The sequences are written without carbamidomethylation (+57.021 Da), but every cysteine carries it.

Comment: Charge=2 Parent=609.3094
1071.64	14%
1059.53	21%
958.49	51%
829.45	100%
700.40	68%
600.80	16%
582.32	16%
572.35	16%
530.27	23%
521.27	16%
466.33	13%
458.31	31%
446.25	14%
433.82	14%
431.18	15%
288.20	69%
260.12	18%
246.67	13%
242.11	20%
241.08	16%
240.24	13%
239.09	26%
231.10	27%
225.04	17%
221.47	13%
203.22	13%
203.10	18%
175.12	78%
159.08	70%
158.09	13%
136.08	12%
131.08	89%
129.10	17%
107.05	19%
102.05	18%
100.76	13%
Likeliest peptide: SATEEQNAVLR
Probability: 99%
Other possibilities: -
Molecular formula: C49H84N16O20
Monoisotopic mass: 1216.6048 Da
Precursor mass error: -0.4 ppm
Cleavages seen: 8 of 10
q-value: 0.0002
Residues the ladder does not order: S1-A2, A8-V9
Ions assigned:
829.45  y7
131.08  a2
175.12  y1
159.08  b2
288.20  y2
700.40  y6
958.49  y8
458.31  y4
231.10  internal TE
530.27  y9++
1059.53  y9
242.11  b3-H2O
102.05  imm. E
203.10  internal TE-CO
260.12  b3
572.35  y5
521.27  y9-H2O++
158.09  y1-NH3

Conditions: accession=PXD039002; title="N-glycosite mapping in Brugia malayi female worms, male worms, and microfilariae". Species: Brugia malayi. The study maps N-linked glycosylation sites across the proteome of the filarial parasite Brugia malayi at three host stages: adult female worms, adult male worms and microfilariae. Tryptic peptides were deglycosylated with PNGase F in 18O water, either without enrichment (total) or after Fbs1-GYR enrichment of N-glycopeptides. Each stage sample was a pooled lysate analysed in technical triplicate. Experimental condition: material: whole worms; time: adult female; treatment: PNGase F deglycosylation in 18O water; extract: total tryptic peptides (no enrichment). The digestion used trypsin. Fragment spectra were generated by HCD and measured on Q Exactive.